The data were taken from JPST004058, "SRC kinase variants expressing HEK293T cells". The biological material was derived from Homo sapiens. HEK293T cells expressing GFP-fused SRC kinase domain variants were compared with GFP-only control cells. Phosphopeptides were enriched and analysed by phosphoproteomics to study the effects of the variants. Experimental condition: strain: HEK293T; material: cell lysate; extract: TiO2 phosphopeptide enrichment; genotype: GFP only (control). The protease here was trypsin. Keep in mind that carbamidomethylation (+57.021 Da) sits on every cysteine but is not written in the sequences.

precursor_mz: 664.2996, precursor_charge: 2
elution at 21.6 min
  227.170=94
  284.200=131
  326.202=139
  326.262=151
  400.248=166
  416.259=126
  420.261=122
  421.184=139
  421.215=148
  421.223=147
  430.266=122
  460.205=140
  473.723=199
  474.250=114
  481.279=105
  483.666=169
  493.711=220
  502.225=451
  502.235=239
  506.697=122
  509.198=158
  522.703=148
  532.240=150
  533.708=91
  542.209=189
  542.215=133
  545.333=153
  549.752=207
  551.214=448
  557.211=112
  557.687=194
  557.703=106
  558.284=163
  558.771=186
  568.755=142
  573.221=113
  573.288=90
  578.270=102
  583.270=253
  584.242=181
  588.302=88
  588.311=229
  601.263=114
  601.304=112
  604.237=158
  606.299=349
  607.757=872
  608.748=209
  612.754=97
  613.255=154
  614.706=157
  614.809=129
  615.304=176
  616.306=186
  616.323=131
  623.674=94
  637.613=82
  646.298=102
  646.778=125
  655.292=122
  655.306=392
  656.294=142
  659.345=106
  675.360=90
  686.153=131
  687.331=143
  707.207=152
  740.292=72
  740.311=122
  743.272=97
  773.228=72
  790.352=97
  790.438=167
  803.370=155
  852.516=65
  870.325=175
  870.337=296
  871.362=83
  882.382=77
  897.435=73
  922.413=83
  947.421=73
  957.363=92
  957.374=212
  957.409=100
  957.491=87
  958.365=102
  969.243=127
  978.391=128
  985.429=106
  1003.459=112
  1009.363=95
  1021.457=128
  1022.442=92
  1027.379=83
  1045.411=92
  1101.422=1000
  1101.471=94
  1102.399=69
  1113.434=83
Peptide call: LLGSSDS[Phospho]PASASR
Estimated probability: 95%
Lower-ranked matches: nothing close
PTMs: phosphorylation on S7
Theoretical neutral mass: 1326.5817 Da
Mass error: +2.2 ppm
Bonds covered: 7 of 12
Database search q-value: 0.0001
Source protein: Serine/threonine-protein kinase Nek4 (NEK4, P51957)
Residues whose order the peaks leave open: P8-R13
Fragment ions: 284.200 = b3, 502.225 = y11-H3PO4(2+), 522.703 = y10(2+), 542.209 = y11-H2O(2+), 551.214 = y11(2+), 558.771 = y12-H3PO4(2+), 573.288 = b6, 588.311 = y6, 607.757 = y12(2+), 655.292 = parent-H2O(2+), 740.292 = b7, 870.337 = y8, 897.435 = b10-H3PO4, 957.363 = y9, 1027.379 = y10-NH3, 1101.422 = y11